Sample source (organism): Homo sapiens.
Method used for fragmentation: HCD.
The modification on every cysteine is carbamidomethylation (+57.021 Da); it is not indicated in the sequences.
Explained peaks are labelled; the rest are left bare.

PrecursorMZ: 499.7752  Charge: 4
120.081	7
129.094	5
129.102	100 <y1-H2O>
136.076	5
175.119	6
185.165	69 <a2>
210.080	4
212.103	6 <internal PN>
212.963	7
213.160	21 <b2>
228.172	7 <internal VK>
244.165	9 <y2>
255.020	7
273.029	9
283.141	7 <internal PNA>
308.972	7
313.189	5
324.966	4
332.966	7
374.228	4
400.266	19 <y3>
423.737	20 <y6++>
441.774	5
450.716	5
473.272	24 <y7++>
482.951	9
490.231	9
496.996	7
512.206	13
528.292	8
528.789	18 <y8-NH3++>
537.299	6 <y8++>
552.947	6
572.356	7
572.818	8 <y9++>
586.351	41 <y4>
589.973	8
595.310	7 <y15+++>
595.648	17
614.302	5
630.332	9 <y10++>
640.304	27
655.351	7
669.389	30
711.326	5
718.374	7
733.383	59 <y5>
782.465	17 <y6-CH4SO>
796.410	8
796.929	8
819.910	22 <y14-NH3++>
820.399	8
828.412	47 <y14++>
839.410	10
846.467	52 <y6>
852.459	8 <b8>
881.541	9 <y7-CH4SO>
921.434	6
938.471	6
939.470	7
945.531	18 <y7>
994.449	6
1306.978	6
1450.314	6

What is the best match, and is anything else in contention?
#1 LVKPNANDAQVLM[Oxidation]WRPK (99%)

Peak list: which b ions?
b2 and b8.

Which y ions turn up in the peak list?
y2, y3, y4, y5, y6, y7, y8, y9, y10, y14 and y15.